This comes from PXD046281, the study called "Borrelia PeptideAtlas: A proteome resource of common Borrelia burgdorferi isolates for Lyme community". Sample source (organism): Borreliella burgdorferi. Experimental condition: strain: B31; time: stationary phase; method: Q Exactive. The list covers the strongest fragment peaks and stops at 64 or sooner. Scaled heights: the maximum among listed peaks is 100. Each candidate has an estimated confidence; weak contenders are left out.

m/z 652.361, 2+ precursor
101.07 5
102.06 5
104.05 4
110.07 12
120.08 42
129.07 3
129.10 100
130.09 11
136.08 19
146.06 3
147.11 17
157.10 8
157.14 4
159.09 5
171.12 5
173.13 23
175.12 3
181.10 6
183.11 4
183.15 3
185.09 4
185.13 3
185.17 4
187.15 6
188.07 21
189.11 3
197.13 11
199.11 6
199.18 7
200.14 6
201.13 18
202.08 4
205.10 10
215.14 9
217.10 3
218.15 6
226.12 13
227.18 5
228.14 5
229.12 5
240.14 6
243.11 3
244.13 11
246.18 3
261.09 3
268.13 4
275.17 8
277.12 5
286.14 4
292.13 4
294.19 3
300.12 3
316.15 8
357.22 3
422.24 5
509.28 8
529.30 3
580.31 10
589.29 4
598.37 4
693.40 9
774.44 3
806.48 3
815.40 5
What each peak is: nothing assigned
Rank 1: unknown
Measured neutral mass: 1302.707 Da